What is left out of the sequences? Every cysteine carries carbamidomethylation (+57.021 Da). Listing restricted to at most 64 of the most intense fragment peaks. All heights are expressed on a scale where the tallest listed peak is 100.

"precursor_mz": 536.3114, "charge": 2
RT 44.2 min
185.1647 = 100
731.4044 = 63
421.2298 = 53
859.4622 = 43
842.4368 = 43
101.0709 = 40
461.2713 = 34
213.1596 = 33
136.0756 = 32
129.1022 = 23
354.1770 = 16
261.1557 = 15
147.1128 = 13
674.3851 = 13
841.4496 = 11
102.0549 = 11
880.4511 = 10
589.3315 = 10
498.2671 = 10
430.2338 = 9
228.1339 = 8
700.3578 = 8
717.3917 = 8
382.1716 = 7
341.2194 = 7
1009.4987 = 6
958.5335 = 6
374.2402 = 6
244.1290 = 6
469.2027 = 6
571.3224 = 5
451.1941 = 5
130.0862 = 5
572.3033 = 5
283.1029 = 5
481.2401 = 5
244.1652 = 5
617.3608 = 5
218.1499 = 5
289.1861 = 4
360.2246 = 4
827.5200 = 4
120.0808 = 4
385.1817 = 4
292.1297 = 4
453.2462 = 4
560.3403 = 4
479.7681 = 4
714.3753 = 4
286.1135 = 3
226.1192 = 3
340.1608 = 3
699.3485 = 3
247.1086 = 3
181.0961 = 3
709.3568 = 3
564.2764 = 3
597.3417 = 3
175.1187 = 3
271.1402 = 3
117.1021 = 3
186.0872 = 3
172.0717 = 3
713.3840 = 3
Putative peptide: LVQGGGVSLNK
Probability: 99%
PTMs: none
Chemical formula: C46H82N14O15
Calculated mass: 1070.6084 Da
Backbone bonds with an ion: 10 of 10
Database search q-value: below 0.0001
Interpreted peaks: 101.07 -> Q immonium, 129.10 -> y1-H2O, 130.09 -> y1-NH3, 147.11 -> y1, 172.07 -> int GGG, 185.16 -> a2, 186.09 -> int QG, 213.16 -> b2, 228.13 -> int VQ, 244.13 -> y2-NH3, 261.16 -> y2, 271.14 -> int GGGV, 341.22 -> b3, 374.24 -> y3, 421.23 -> y9-H2O(2+), 430.23 -> y9(2+), 461.27 -> y4, 479.77 -> y10(2+), 560.34 -> y5, 617.36 -> y6, 674.39 -> y7, 714.38 -> y8-NH3, 731.40 -> y8, 841.45 -> y9-H2O, 842.44 -> y9-NH3, 859.46 -> y9, 958.53 -> y10
Probable second peptide in the scan: IVGNNVEYQQTAAAK/3 at m/z 535.95, with 218.15 -> y2, 289.19 -> y3, 360.22 -> y4, 498.27 -> b5, 589.33 -> y6, 717.39 -> y7, 880.45 -> y8, 1009.50 -> y9

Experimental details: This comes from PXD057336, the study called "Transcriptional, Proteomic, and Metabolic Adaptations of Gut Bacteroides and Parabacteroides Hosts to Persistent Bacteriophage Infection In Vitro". The digestion used trypsin. Fragmentation: HCD; instrument: Orbitrap Exploris 480.